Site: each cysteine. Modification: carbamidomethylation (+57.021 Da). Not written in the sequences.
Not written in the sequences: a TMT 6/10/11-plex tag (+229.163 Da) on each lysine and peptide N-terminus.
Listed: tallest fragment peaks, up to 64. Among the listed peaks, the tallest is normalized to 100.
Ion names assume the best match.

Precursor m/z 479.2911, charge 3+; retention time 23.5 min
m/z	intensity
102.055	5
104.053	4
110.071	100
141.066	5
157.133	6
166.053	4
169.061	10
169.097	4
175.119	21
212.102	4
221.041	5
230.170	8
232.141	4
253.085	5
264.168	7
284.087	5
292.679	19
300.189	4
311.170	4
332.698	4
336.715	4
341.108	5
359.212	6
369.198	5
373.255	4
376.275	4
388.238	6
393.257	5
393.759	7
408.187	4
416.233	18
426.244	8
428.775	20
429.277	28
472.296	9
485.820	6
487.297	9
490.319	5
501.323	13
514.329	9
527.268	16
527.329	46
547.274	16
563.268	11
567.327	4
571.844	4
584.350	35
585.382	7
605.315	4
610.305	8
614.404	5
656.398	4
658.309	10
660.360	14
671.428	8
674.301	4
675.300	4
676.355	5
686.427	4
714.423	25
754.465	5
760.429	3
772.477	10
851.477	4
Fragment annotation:
175.119  y1
527.329  y5
264.168  y5^2
332.698  y6^2
388.238  b2
501.323  b3
614.404  b4
671.428  b5
772.477  b6
754.465  b6-18
110.071  imm H
230.170  whole tag
Best match: SAIIGTHPAIAR [near certain, 99%]
Chemical formula: C61[13C]4H111N18[15N]O17 | Calculated mass: 1434.8510 Da | Share of listed intensity explained: 35% | Backbone bonds with an ion: 7 of 11 | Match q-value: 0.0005
Likely interfering peptide: ADM(+15.99)IVMGTHGR/3 at m/z 478.25, with y2 232.141, y3 369.198, b2 416.233, y5 527.268, b3 563.268, y6 658.309, b4 676.355

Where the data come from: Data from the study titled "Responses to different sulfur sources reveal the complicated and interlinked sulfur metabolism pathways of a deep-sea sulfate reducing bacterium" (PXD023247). The origin of the sample is Oceanidesulfovibrio marinus. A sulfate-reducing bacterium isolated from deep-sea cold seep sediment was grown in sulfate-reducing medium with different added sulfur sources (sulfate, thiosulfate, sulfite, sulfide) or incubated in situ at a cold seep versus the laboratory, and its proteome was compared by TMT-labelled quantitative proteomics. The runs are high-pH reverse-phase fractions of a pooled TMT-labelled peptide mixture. Experimental condition: run type: fraction series; strain: CS1; material: cells. The enzyme used for digestion was trypsin. Instrument: Q Exactive Plus, HCD.